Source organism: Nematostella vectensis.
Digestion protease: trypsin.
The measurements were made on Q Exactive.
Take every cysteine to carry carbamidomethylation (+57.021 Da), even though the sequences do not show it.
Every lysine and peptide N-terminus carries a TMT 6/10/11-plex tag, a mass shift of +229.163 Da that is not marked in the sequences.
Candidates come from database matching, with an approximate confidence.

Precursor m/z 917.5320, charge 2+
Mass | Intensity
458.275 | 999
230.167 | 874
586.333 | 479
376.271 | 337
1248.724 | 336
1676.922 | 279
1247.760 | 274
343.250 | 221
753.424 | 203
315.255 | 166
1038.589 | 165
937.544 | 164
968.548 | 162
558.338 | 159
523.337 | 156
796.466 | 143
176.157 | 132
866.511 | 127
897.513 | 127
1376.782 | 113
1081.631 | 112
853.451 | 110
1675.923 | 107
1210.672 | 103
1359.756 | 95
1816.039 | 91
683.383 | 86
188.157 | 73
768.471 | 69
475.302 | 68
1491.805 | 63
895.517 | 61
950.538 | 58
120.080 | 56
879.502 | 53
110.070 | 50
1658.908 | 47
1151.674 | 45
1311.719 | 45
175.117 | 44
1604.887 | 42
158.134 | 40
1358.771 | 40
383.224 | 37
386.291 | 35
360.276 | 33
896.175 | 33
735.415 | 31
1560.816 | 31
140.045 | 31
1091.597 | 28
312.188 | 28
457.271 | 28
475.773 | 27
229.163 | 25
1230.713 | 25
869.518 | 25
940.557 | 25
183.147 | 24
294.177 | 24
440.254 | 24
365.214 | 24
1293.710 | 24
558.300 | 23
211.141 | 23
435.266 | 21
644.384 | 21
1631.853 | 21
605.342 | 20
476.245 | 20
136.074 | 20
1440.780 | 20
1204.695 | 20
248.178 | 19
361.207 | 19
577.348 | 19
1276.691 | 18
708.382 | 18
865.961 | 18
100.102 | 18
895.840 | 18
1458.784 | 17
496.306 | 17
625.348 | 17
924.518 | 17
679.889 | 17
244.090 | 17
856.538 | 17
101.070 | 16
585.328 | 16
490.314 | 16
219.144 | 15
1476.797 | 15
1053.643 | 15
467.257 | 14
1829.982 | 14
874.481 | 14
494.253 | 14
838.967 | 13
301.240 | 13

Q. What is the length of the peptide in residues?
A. 12 amino acid residues.

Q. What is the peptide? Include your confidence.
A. LDQPLTAIETFK
Match confidence: secure, 99%

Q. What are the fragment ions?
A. 101.070 [Q immonium] | 120.080 [F immonium] | 183.147 [internal PL-CO] | 211.141 [internal PL] | 230.167 [whole tag] | 244.090 [internal DQ] | 294.177 [internal PLT-H2O] | 312.188 [internal PLT] | 315.255 [a1] | 343.250 [b1] | 376.271 [y1] | 383.224 [internal PLTA] | 458.275 [b2] | 496.306 [internal PLTAI] | 523.337 [y2] | 558.338 [a3] | 586.333 [b3] | 625.348 [internal PLTAIE] | 679.889 [y10-H2O++] | 683.383 [b4] | 735.415 [y4-H2O] | 753.424 [y4] | 768.471 [a5] | 796.466 [b5] | 866.511 [y5] | 869.518 [a6] | 879.502 [b6-H2O] | 897.513 [b6] | 937.544 [y6] | 940.557 [a7] | 950.538 [b7-H2O] | 968.548 [b7] | 1038.589 [y7] | 1053.643 [a8] | 1081.631 [b8] | 1151.674 [y8] | 1210.672 [b9] | 1230.713 [y9-H2O] | 1248.724 [y9] | 1293.710 [b10-H2O] | 1311.719 [b10] | 1358.771 [y10-H2O] | 1359.756 [y10-NH3] | 1376.782 [y10] | 1440.780 [b11-H2O] | 1458.784 [b11] | 1491.805 [y11]

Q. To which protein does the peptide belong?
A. Tetratricopeptide repeat protein 8 (NEMVEDRAFT_v1g159317, A7RIW9), residues 256 to 267.

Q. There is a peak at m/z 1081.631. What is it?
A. m/z 1081.631, ion b8, the first 8 residues (LDQPLTAI), charge 1+.

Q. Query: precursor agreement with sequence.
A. Expected m/z 917.5399; deviation -8.7 ppm.

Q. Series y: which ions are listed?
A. y1, y2, y4, y5, y6, y7, y8, y9, y10 and y11.